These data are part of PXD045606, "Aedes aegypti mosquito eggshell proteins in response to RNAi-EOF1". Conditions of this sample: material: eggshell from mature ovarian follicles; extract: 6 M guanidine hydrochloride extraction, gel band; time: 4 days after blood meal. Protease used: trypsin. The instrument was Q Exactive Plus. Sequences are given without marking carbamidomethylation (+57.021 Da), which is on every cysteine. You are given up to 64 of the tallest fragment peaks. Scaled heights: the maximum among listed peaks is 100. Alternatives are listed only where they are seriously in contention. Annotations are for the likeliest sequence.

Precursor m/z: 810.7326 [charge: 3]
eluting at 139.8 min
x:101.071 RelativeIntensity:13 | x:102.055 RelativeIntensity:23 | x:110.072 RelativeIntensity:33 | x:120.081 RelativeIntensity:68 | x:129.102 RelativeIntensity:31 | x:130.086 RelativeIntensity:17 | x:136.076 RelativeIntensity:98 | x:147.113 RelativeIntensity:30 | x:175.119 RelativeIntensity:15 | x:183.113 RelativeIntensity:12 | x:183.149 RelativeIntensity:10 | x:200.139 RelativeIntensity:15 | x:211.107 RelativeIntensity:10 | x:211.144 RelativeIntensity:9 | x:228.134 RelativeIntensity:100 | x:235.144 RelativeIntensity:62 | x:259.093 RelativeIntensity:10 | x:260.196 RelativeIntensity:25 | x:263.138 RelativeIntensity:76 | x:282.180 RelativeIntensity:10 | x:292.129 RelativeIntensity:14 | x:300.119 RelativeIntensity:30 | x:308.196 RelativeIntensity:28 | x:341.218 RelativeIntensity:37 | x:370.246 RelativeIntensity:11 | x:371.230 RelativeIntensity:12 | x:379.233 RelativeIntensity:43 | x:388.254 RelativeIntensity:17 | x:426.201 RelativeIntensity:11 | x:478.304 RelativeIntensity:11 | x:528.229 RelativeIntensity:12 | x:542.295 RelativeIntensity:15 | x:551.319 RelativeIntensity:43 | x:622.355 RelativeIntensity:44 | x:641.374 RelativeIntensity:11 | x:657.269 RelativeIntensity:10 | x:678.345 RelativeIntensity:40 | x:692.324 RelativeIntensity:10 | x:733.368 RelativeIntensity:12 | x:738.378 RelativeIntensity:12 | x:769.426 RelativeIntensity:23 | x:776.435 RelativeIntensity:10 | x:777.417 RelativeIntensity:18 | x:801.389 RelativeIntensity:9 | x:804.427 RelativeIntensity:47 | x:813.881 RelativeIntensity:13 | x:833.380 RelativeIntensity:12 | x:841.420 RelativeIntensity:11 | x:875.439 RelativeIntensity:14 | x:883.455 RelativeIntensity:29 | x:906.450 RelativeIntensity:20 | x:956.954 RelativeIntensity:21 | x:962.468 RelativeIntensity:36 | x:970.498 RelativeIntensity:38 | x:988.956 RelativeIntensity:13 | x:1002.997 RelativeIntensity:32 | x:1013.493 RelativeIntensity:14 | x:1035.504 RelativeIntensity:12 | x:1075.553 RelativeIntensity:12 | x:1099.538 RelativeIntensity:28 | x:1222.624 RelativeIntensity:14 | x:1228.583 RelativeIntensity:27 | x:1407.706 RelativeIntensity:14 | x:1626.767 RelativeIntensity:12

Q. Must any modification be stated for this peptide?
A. Yes. Mods: oxidation on M6 and oxidation on M8.

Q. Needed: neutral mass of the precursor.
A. Subtract 1.00728 from the m/z and multiply the result by 3: 2429.176 Da.

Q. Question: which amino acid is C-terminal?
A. R, arginine.

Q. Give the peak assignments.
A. 175.119 y1; 738.378 y6; 875.439 y7; 962.468 y8; 1075.553 y9; 1222.624 y10; 1407.706 y12; 988.956 y16++; 228.134 b2; 341.218 b3; 833.380 y14-NH3++; 956.954 y16-CH4SO++; 211.107 b2-NH3; 200.139 a2; 101.071 imm. Q; 110.072 imm. H; 120.081 imm. F

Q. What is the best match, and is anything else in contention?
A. LNILFM[Oxidation]QM[Oxidation]GQFISHDFTLSR
Posterior probability: 0.99

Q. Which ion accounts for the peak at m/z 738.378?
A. You are looking at y6 at m/z 738.378, which corresponds to the last 6 residues (DFTLSR), charge 1+.